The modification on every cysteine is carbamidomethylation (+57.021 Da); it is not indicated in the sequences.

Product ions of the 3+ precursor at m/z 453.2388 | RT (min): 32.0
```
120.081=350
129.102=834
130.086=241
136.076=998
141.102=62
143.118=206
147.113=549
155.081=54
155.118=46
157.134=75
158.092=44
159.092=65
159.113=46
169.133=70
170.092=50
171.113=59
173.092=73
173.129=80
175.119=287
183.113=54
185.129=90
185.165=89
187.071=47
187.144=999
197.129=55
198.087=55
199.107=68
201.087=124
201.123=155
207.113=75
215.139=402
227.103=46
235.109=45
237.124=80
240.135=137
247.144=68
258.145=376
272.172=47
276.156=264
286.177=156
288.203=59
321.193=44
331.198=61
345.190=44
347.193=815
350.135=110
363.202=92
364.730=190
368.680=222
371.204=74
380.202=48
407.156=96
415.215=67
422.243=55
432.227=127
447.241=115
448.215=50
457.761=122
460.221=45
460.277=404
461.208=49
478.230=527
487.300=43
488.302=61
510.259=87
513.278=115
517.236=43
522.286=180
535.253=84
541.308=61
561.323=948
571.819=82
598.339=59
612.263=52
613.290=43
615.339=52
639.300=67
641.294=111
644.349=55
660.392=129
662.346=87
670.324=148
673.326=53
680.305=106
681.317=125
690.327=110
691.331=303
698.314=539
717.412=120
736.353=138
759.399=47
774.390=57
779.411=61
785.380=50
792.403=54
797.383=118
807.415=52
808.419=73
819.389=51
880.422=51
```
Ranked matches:
#1 KYADYGVTLAEK (prob. 0.99)
Monoisotopic mass: 1356.6925 Da
Mass error: +1.5 ppm
Share of listed intensity explained: 66%
Backbone bonds with an ion: 9 of 11
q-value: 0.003
Specificity: one end was not made by the enzyme
Order not fixed by the main ion series: K1-A3
Ion assignments: y1-H2O at 129.102; y1-NH3 at 130.086; imm Y at 136.076; y1 at 147.113; int. LA-CO at 157.134; int. AE-CO at 173.092; int. VT-CO at 173.129; int. VT-H2O at 183.113; int. LA at 185.129; int. AD at 187.071; int. TL-CO at 187.144; int. TL-H2O at 197.129; int. AE at 201.087; int. VT at 201.123; int. YA-CO at 207.113; int. TL at 215.139; int. YA at 235.109; y2-H2O at 258.145; y2 at 276.156; int. TLA at 286.177; b3-H2O at 345.190; y3 at 347.193; int. YAD at 350.135; b3 at 363.202; int. ADYG at 407.156; y8-NH3++ at 432.227; b4-H2O at 460.221; y4 at 460.277; b4-NH3 at 461.208; b4 at 478.230; y5 at 561.323; b5 at 641.294; y6 at 660.392; a6 at 670.324; b6-H2O at 680.305; b6 at 698.314; y7 at 717.412; b7 at 797.383; b8-H2O at 880.422

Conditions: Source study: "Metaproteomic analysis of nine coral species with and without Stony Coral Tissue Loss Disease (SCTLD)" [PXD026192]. Sample conditions: organism: Meandrina meandrites; material: coral nubbin (tissue with skeleton). Digestion: trypsin. MS instrument: Orbitrap Fusion Lumos.